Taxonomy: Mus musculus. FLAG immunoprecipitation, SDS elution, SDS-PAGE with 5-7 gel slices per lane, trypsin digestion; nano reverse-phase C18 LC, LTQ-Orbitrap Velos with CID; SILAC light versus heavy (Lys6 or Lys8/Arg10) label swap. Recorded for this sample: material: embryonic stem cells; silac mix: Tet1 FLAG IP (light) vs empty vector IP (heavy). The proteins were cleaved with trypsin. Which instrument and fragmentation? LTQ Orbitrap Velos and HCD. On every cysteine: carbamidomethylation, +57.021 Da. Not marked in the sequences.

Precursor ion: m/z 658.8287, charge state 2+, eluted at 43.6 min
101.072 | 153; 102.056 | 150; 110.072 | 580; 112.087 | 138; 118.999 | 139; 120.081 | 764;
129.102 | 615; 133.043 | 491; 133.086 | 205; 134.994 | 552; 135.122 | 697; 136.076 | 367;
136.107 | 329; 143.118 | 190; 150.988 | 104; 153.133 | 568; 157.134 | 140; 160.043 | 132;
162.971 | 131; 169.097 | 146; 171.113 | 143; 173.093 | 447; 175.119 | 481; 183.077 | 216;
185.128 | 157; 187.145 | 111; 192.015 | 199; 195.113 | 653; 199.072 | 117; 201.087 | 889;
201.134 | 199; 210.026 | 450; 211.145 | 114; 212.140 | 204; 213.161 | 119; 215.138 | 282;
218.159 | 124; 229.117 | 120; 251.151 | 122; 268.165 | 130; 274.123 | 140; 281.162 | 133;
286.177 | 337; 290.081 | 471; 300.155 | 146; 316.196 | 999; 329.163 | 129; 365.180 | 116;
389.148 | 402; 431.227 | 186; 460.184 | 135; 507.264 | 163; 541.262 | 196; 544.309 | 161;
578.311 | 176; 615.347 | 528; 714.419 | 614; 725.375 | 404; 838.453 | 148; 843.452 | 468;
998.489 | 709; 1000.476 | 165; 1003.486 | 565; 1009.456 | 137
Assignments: 153.133 y1 +K[Label:13C(6)], 316.196 y2 +Y, 431.227 y3 +D, 544.309 y4 +L, 615.347 y5 +A, 714.419 y6 +V, 843.452 y7 +E, 1003.486 y8 +C, 201.087 b2 +EA, 135.122 y1-18, 136.107 y1-17, 183.077 b2-18, 102.056 a1, 173.093 a2, 286.177 a3, 300.155 int EVA, 389.148 int CEV, 460.184 int CEVA, 133.043 imm C(cam), 136.076 imm Y
Peptide matches:
  EAICEVALDYK[Label:13C(6)] (0.99)
Mods: a heavy SILAC label on K11; Formula: C51[13C]6H91N13O20S; Cleavages seen: 9 of 10; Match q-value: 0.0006; Protein's organism: Mus musculus; Order not shown by the fragments: E1-A2